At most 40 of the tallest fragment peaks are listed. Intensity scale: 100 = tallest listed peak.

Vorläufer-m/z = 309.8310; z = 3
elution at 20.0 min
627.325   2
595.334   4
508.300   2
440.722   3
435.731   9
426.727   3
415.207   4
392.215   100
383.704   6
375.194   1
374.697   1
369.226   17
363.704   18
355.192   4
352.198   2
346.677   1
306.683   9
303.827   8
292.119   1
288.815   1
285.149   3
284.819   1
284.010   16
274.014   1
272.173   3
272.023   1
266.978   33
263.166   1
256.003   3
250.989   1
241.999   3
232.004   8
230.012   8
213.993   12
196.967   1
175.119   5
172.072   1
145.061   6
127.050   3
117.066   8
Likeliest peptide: GSGNSRPPR, 99%
Modified residues: none
Elemental formula: C36H62N16O13
Precursor mass error: +3.2 ppm
Explained intensity: 67%
Backbone bonds with an ion: 8 of 8
Protein's organism: Homo sapiens
Identified fragments: {"392.215": "y7++", "363.704": "y6++", "369.226": "y3", "435.731": "y8++", "306.683": "y5++", "117.066": "a2", "303.827": "parent-H2O+++", "145.061": "b2", "383.704": "y7-NH3++", "175.119": "y1", "595.334": "y5-NH3", "355.192": "y6-NH3++", "415.207": "internal GNSR", "127.050": "b2-H2O", "426.727": "y8-H2O++", "272.173": "y2", "508.300": "y4-NH3", "352.198": "y3-NH3", "172.072": "internal GN", "263.166": "y4++"}

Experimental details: Species: Homo sapiens. The technique used to fragment the peptides was HCD.